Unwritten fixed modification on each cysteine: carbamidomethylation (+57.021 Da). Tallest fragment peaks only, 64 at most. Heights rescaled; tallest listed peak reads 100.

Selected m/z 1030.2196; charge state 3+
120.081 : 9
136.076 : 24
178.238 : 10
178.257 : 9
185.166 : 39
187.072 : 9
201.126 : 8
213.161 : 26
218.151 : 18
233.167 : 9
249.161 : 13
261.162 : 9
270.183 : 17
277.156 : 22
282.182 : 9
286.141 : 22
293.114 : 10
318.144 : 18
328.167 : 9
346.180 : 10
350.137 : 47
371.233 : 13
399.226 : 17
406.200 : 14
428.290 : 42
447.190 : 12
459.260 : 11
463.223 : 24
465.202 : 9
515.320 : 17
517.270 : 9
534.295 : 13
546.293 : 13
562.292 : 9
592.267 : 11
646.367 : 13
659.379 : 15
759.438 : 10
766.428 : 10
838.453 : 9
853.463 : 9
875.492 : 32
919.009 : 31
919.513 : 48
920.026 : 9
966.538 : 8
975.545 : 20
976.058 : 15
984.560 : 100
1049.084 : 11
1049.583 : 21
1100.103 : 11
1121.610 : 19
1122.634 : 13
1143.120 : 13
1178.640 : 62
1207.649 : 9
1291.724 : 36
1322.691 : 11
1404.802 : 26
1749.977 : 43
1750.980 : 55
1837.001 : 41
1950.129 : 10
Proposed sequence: LVGEYLESTFISPTFLIGHPQIMSPLAK
Confidence in the match: firm, 99%
Theoretical neutral mass: 3087.6355 Da
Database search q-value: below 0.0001
Taxon: Caenorhabditis elegans
Neutral mass: 3087.637 Da
Stretches of unproven order: L1-V2, S8-T9, P13-F15, P20-Q21, P25-L26, A27-K28
Peak annotations:
  218.151 y2
  428.290 y4
  515.320 y5
  646.367 y6
  759.438 y7
  984.560 y9
  1121.610 y10
  1178.640 y11
  1291.724 y12
  1404.802 y13
  1749.977 y16
  875.492 y16 2+
  1837.001 y17
  919.009 y17 2+
  975.545 y18 2+
  1049.084 y19 2+
  1143.120 y21 2+
  1207.649 y22 2+
  213.161 b2
  270.183 b3
  399.226 b4
  562.292 b5
  201.126 y2-NH3
  249.161 y5-H2O 2+
  966.538 y9-H2O
  1322.691 b24-NH3 2+
  185.166 a2
  534.295 a5
  187.072 GE internal
  233.167 FI-CO internal
  261.162 FI internal
  277.156 YL internal
  282.182 PLA internal
  286.141 VGE internal
  293.114 EY internal
  328.167 PTF-H2O internal
  346.180 PTF internal
  350.137 GEY internal
  406.200 EYL internal
  459.260 PTFL internal
  463.223 GEYL internal
  465.202 ESTF internal
  120.081 immonium F
  136.076 immonium Y
  919.513 y17 2+ M+1
  1049.583 y19 2+ M+1
  1750.980 y16 M+1

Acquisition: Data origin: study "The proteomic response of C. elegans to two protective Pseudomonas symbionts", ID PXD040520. The sample under study is from Caenorhabditis elegans. The study asks how two protective Pseudomonas isolates from the natural C. elegans microbiota change the host proteome. Wild-type worms were raised on peptone-free medium plates with lawns of P. lurida MYb11, P. fluorescens MYb115 or the control E. coli OP50, and were harvested as young adults, with four biological replicates per diet. About 1,500 worms per replicate were lysed with SDS/guanidinium buffer, sonicated with glass beads, reduced, alkylated and digested by SP3. Label-free DDA HCD nanoLC-MS/MS used a 2 h gradient on a 50 cm C18 column with an Orbitrap Fusion Lumos. Conditions of this sample: material: whole body; genotype: wild type; treatment: Pseudomonas lurida MYb11; time: 12 h post L4 (young adult); medium: peptone-free medium plates. enzyme=trypsin. For these measurements the instrument was Orbitrap Fusion Lumos and fragmentation was done by HCD.